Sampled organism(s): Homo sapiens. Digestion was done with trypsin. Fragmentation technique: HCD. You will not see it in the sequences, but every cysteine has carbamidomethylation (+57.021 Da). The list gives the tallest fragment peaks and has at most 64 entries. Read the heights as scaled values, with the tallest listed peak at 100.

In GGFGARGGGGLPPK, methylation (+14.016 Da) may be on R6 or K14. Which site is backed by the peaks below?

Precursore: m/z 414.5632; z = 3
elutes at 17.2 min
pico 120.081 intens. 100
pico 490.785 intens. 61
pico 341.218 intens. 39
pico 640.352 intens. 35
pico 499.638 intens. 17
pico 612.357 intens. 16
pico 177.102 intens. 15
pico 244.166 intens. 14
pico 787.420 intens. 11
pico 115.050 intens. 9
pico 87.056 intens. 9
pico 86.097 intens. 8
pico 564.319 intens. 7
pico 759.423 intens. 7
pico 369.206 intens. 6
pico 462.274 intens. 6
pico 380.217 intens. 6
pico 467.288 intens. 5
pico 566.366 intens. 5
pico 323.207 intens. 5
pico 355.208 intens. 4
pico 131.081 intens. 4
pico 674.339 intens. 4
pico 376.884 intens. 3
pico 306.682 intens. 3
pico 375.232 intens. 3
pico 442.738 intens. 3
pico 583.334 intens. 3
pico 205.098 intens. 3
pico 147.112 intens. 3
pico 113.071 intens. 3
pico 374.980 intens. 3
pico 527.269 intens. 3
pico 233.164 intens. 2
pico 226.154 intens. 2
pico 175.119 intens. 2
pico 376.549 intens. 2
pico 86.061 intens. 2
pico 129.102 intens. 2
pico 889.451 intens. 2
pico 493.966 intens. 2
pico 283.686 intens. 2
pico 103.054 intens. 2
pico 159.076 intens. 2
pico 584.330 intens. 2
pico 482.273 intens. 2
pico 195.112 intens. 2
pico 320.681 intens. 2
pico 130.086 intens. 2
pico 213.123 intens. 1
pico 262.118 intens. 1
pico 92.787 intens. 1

The modification sits at R6, so the peptide is GGFGAR(+14.02)GGGGLPPK. The assignment to R6 agrees with y2 at 244.166, y3 at 341.218 and b8 at 674.339, while the assignment to K14 does not.

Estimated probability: 99%
Fragment annotation: y1 (147.112) | y2 (244.166) | y3 (341.218) | y10 2+ (462.274) | y11 2+ (490.785) | y12 2+ (564.319) | y12 3+ (376.549) | b2 (115.050) | b3 (262.118) | b8 (674.339) | y1-H2O (129.102) | y1-NH3 (130.086) | y2-H2O (226.154) | y3-H2O (323.207) | y11-NH3 2+ (482.273) | a2 (87.056) | GF-CO internal (177.102) | PP internal (195.112) | GF internal (205.098) | immonium L/I (86.097) | immonium F (120.081)